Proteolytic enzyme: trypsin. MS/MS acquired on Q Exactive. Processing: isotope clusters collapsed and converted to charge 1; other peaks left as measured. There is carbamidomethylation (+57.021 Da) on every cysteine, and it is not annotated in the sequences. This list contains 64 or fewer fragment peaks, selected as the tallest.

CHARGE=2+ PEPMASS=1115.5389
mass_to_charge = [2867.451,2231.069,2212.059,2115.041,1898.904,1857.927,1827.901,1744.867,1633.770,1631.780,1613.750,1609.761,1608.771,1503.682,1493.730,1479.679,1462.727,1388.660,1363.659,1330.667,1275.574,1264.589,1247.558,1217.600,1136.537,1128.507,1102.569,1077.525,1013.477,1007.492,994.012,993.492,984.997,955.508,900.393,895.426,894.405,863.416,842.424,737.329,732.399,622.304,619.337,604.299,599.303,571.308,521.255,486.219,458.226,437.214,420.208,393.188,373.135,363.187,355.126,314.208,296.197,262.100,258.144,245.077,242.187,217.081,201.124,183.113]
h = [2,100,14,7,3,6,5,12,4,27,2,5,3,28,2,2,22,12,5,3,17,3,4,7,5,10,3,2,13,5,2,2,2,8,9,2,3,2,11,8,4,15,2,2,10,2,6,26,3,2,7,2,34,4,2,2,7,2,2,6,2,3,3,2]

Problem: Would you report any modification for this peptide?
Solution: Modifications to report: none.

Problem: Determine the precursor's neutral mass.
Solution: Mass (neutral) 2229.063 Da, computed as (m/z − 1.00728) × 2.

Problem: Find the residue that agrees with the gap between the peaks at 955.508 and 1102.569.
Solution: Difference 147.061, in line with phenylalanine (F) (residue mass 147.068).

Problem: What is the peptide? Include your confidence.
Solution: DEQLLKDIFDLYDTTGSEK
Assignment confidence: 99%
Lower-ranked matches: none close

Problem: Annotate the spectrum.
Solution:
363.187 → y3 +SEK
420.208 → y4 +G
521.255 → y5 +T
622.304 → y6 +T
737.329 → y7 +D
900.393 → y8 +Y
1013.477 → y9 +L
1128.507 → y10 +D
1275.574 → y11 +F
1388.660 → y12 +I
1503.682 → y13 +D
1631.780 → y14 +K
1744.867 → y15 +L
1857.927 → y16 +L
2115.041 → y18 +EQ
245.077 → b2 +DE
373.135 → b3 +Q
486.219 → b4 +L
599.303 → b5 +L
842.424 → b7 +KD
955.508 → b8 +I
1102.569 → b9 +F
1217.600 → b10 +D
1608.771 → b13 +LYD
258.144 → y2-H2O
604.299 → y6-H2O
1613.750 → y14-H2O
984.997 → y17-NH3²⁺
355.126 → b3-H2O
217.081 → a2
458.226 → a4
571.308 → a5
242.187 → internal-LK
1609.761 → b13 13C